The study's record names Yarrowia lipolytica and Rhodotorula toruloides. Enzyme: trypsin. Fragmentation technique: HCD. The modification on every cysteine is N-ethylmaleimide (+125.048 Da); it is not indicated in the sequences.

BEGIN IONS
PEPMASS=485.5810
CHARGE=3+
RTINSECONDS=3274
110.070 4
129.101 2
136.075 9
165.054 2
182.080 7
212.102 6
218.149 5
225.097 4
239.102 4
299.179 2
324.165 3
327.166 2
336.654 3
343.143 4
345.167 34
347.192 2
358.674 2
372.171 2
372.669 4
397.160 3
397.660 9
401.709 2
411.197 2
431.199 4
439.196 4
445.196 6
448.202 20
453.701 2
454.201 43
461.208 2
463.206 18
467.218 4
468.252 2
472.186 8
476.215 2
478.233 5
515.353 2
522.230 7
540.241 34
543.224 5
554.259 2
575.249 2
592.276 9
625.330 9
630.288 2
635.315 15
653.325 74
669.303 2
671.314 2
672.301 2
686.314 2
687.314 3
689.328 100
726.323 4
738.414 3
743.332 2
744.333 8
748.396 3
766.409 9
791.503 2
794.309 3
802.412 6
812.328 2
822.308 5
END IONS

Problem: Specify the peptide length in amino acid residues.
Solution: A total of 13 residues.

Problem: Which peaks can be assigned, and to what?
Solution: y2 at 218.149 | y3 at 347.192 | y4 at 478.233 | y5 at 592.276 | y6 at 689.328 | y6^2 at 345.167 | y7 at 802.412 | y7^2 at 401.709 | b2 at 225.097 | b3 at 324.165 | b4 at 411.197 | b5 at 540.241 | b6 at 653.325 | b6^2 at 327.166 | b7 at 766.409 | y1-18 at 129.101 | y4-17 at 461.208 | y5-17 at 575.249 | y6-18 at 671.314 | y6-17 at 672.301 | y6-17^2 at 336.654 | b5-18 at 522.230 | b6-18 at 635.315 | b7-18 at 748.396 | a6 at 625.330 | a7 at 738.414 | int(PN) at 212.102 | int(PNM) at 343.143 | int(PNME) at 472.186 | int(PNMEA) at 543.224 | imm(H) at 110.070

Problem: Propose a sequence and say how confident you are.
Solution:
1) HSVSELLPNMEAK	near certain

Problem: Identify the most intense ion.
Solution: The peak at m/z 689.328 is the ion y6, which here means the last 6 residues (PNMEAK), charge 1+.

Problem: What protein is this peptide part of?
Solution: FAD/NAD(P)-binding domain-containing protein (AAT19DRAFT_10017, A0A2T0A1M3, Rhodotorula toruloides), residues 425 to 437; number of other genes with the same peptide: 1.